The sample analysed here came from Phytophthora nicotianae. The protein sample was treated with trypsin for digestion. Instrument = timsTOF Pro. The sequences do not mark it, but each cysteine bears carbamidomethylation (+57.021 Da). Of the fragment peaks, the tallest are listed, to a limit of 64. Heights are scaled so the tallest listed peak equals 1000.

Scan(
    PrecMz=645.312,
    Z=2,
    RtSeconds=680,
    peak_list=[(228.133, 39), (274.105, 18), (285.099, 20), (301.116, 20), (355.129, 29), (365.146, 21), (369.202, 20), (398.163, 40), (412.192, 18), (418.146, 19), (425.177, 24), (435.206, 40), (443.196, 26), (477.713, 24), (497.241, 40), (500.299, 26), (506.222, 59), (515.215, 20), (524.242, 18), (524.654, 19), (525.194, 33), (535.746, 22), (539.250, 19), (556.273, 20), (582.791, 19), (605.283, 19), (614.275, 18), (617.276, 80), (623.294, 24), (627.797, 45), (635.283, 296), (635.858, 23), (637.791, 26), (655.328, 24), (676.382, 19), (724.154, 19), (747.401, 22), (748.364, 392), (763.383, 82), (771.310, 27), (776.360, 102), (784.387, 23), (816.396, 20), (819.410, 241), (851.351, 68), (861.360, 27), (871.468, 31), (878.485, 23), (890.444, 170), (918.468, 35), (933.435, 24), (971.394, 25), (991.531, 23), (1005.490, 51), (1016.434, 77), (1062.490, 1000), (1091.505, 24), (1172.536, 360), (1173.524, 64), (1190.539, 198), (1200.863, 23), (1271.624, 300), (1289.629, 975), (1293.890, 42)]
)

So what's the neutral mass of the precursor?
M = (m/z − 1.00728) × 2 = 1288.609 Da.

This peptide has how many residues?
13 residues in total.

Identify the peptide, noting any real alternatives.
VQGDAAIEACAGK
Assignment confidence: very strong

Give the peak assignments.
435.21 [y(4)], 635.28 [y(6)], 748.36 [y(7)], 819.41 [y(8)], 890.44 [y(9)], 1062.49 [y(11)], 1190.54 [y(12)], 228.13 [b(2)], 655.33 [b(7)], 784.39 [b(8)], 617.28 [y(6)-H2O], 1172.54 [y(12)-H2O], 1173.52 [y(12)-NH3], 524.24 [b(6)-H2O], 301.12 [int. QGD]

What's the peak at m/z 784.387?
The signal at m/z 784.387 corresponds to b(8), namely the first 8 residues (VQGDAAIE), charge 1+.